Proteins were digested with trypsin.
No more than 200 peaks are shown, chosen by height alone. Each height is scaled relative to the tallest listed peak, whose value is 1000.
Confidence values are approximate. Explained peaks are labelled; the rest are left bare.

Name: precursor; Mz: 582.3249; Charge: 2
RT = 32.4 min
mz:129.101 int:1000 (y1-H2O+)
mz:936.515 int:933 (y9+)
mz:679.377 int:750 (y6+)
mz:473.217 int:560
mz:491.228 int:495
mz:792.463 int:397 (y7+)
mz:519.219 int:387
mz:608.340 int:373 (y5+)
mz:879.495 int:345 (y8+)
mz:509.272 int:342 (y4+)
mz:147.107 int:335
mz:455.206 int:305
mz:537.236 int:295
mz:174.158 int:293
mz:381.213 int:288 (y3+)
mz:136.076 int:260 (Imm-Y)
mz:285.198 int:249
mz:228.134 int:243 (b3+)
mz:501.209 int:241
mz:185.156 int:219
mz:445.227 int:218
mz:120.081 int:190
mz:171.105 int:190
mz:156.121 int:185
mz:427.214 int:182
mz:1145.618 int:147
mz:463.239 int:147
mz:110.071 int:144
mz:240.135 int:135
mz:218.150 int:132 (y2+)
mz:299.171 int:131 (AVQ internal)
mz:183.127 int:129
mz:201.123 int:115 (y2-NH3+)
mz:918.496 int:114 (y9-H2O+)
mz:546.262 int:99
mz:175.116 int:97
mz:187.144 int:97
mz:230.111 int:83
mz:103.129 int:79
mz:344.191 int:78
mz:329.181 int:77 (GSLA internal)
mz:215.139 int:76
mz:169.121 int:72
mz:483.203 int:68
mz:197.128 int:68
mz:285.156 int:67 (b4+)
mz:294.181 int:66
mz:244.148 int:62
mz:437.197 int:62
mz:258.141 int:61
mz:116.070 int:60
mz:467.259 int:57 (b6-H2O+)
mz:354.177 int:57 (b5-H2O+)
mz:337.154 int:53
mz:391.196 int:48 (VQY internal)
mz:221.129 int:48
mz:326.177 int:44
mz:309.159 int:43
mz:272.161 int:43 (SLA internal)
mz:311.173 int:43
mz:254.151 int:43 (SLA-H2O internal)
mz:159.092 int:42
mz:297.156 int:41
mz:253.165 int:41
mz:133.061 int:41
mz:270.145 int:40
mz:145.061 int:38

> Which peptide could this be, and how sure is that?
GGLGSLAVQYAK - confident, 99%